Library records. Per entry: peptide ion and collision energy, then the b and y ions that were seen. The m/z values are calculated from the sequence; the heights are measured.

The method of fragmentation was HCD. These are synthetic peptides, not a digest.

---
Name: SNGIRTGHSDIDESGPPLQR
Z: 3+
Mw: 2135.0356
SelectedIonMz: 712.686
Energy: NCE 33
mz: [175.119,202.082,303.178,305.687,412.212,455.728,513.242,513.314,556.291,569.784,610.367,627.297,629.337,667.389,686.358,691.818,735.334,754.421,763.845,823.417,883.463,967.988,981.469,998.490,1025.476,1111.574,1226.601,1313.633]
intensity: [0.143,0.039,0.036,0.175,0.169,0.094,1.000,0.116,0.090,0.184,0.320,0.541,0.032,0.402,0.111,0.152,0.045,0.479,0.095,0.123,0.342,0.084,0.050,0.487,0.116,0.126,0.047,0.040]
label: ["y1","b2","y2","y5^2","b8^2","b9^2","b10^2","y4","y10^2","b11^2","y5","b12^2","b6","y6","b7","b13^2","b14^2","y7","b15^2","b8","y8","y18^2","b19^2","y9","b10","y10","y11","y12"]

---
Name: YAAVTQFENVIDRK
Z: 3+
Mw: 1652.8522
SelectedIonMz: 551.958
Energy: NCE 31
mz: [147.113,235.108,303.214,306.145,405.213,418.241,510.777,531.325,574.807,625.330,630.393,674.865,710.383,744.436,745.902,873.479,1020.547,1148.606,1249.654]
intensity: [0.195,0.640,0.217,0.272,0.044,0.112,0.029,0.321,0.089,0.658,0.092,0.333,1.000,0.311,0.477,0.274,0.454,0.100,0.055]
label: ["y1","b2","y2","b3","b4","y3","y8^2","y4","y9^2","y10^2","y5","y11^2","y12^2","y6","y13^2","y7","y8","y9","y10"]

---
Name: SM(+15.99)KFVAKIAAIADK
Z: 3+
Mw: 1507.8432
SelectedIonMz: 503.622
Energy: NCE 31
mz: [147.113,235.075,262.140,333.177,351.213,363.170,404.723,415.261,446.261,450.779,461.265,496.784,500.314,510.238,517.298,532.302,573.848,588.335,588.844,609.307,624.363,637.895,680.344,681.876,701.419,711.413,808.439,829.514,900.551,999.620,1063.597,1146.688]
intensity: [0.340,0.229,0.215,0.286,0.100,0.071,0.134,0.163,0.238,0.088,0.217,0.088,0.088,0.102,0.464,0.065,0.216,1.000,0.048,0.150,0.017,0.397,0.223,0.054,0.403,0.024,0.083,0.063,0.045,0.023,0.012,0.010]
label: ["y1","b2","y2","y3","y7^2","b3","b7^2","y8^2","y4","y9^2","b8^2","b9^2","y10^2","b4","y5","b10^2","y11^2","y6","b11^2","b5","b12^2","y12^2","b6","b13^2","y7","y13^2","b7","y8","y9","y10","b10","y11"]

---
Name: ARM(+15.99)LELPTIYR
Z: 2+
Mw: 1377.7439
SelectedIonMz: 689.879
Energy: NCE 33
mz: [175.119,228.146,338.182,451.266,464.750,576.310,617.308,649.367,730.392,762.451,891.493,928.492,1004.578,1041.576,1151.613,1204.639]
intensity: [0.717,0.197,0.096,0.054,0.046,0.039,0.140,1.000,0.206,0.616,0.415,0.126,0.324,0.110,0.083,0.065]
label: ["y1","b2","y2","y3","b8^2","y9^2","b5","y5","b6","y6","y7","b8","y8","b9","y9","b10"]

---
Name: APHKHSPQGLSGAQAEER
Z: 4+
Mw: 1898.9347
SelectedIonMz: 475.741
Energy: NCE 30
mz: [169.097,175.119,252.624,304.162,306.156,316.654,433.204,470.741,504.241,527.283,570.799,571.310,599.310,632.300,634.828,665.323,698.858]
intensity: [0.049,0.136,0.107,0.316,0.028,0.067,0.482,0.059,0.949,0.146,0.108,0.087,1.000,0.197,0.921,0.060,0.211]
label: ["b2","y1","y4^2","y2","b3","y5^2","y3","b9^2","y4","b10^2","b11^2","b5","b12^2","y5","b13^2","y13^2","b14^2"]

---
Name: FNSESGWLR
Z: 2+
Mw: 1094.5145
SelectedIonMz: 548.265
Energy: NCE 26
mz: [175.119,262.119,288.203,349.151,417.709,474.282,474.730,478.193,531.304,565.225,618.336,747.378,808.326,834.410,921.410,948.453]
intensity: [0.075,0.476,0.071,0.074,0.012,0.046,0.032,0.022,0.176,0.004,0.596,0.214,0.003,1.000,0.003,0.188]
label: ["y1","b2","y2","b3","y7^2","y3","y8^2","b4","y4","b5","y5","y6","b7","y7","b8","y8"]

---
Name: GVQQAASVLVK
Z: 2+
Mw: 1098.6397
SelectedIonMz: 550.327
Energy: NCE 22
mz: [147.113,157.097,246.181,285.156,359.265,408.253,413.214,458.334,472.282,484.251,521.816,545.366,555.289,616.403,642.321,687.440,741.389,815.499,854.473,943.557,953.541]
intensity: [0.160,0.201,0.093,0.338,0.108,0.006,0.115,0.063,1.000,0.230,0.025,0.218,0.070,0.523,0.025,0.511,0.033,0.639,0.047,0.235,0.068]
label: ["y1","b2","y2","b3","y3","y8^2","b4","y4","y9^2","b5","y10^2","y5","b6","y6","b7","y7","b8","y8","b9","y9","b10"]

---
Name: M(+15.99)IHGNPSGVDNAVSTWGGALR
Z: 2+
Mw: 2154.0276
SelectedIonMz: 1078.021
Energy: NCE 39
mz: [175.119,398.186,455.207,473.283,569.250,659.362,666.303,847.442,946.510,1017.548,1131.591,1246.617,1402.707,1586.792,1757.857]
intensity: [0.507,0.460,0.133,0.165,0.304,0.319,0.094,0.495,0.299,0.287,0.854,0.448,0.326,1.000,0.180]
label: ["y1","b3","b4","y5","b5","y6","b6","y8","y9","y10","y11","y12","y14","y16","y18"]

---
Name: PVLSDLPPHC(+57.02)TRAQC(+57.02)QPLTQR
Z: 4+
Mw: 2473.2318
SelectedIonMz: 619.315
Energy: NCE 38
mz: [175.119,197.128,310.213,512.271,552.600,584.951,614.362,617.302,625.356,679.852,742.421,759.867,767.381,828.396,876.923,902.451,925.449,981.991,1039.505,1083.021]
intensity: [0.436,0.548,0.069,0.161,0.282,0.262,0.292,0.548,0.057,0.089,0.046,0.347,0.070,0.344,1.000,0.057,0.889,0.090,0.070,0.068]
label: ["y1","b2","b3","b5","y13^3","y14^3","y5","y15^3","b6","y11^2","y6","y12^2","b20^3","y13^2","y14^2","y7","y15^2","y16^2","y17^2","y18^2"]

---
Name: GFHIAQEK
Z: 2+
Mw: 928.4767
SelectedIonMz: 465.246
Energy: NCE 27
mz: [147.113,205.097,276.155,342.156,363.201,404.214,436.735,455.240,475.251,526.277,588.335,654.336,725.394,783.378]
intensity: [0.166,0.022,0.057,0.355,1.000,0.029,0.063,0.088,0.283,0.065,0.428,0.063,0.177,0.071]
label: ["y1","b2","y2","b3","y6^2","y3","y7^2","b4","y4","b5","y5","b6","y6","b7"]